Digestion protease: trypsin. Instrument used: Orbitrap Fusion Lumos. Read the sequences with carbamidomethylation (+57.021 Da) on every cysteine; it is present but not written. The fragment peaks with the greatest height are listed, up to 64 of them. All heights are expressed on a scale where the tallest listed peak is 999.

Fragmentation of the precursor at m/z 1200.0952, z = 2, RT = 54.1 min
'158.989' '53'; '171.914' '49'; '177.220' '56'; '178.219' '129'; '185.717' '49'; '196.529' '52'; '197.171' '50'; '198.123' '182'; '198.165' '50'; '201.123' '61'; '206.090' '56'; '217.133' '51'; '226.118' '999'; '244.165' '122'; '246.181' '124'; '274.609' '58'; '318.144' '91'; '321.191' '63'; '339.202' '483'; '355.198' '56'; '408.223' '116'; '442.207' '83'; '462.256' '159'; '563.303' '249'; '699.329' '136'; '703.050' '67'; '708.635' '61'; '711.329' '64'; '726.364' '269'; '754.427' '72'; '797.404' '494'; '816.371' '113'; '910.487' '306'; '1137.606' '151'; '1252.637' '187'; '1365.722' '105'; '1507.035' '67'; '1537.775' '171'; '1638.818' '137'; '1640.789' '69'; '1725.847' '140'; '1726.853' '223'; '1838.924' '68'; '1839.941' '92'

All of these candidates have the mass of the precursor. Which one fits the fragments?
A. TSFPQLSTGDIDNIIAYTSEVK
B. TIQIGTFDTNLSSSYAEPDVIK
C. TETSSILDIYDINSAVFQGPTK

A, that is, TSFPQLSTGDIDNIIAYTSEVK. The matched b and y ions number 13 for A, 1 for B and 0 for C.

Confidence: confident
Fragment assignments: 198.123 (internal PQ-28), 201.123 (internal LS), 226.118 (internal PQ), 246.181 (y2), 318.144 (b3-18), 339.202 (internal PQL), 462.256 (y4), 563.303 (y5), 726.364 (y6), 797.404 (y7), 910.487 (y8), 1137.606 (y10), 1252.637 (y11), 1365.722 (y12), 1537.775 (y14), 1638.818 (y15), 1725.847 (y16), 1726.853 (y16 isotope), 1838.924 (y17), 1839.941 (y17 isotope)